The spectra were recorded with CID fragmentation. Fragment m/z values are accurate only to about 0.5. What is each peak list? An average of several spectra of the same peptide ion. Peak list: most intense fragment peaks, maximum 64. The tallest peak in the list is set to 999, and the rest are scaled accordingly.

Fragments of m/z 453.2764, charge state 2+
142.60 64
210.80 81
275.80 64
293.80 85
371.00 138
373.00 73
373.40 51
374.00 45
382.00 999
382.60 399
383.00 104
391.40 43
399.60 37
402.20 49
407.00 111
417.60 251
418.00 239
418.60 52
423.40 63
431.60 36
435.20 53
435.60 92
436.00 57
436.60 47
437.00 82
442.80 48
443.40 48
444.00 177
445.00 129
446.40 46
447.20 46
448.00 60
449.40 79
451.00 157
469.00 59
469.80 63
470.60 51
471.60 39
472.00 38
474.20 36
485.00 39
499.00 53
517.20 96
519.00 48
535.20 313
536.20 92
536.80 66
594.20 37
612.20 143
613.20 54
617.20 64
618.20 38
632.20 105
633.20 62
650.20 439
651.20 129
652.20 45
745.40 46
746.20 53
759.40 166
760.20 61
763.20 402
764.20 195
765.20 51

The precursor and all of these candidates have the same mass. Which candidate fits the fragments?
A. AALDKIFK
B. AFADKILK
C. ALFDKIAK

A
The b and y ion matches total 12 for A, 3 for B and 3 for C.

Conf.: 99%
What each peak is:
m/z 293.80: y2
m/z 371.00: b4
m/z 382.00: y6++
m/z 407.00: y3
m/z 417.60: y7++
m/z 444.00: parent-H2O++
m/z 499.00: b5
m/z 535.20: y4
m/z 536.20: y4 13C
m/z 594.20: b6-H2O
m/z 612.20: b6
m/z 613.20: b6 13C
m/z 632.20: y5-H2O
m/z 650.20: y5
m/z 651.20: y5 13C
m/z 759.40: b7
m/z 763.20: y6
m/z 764.20: y6 13C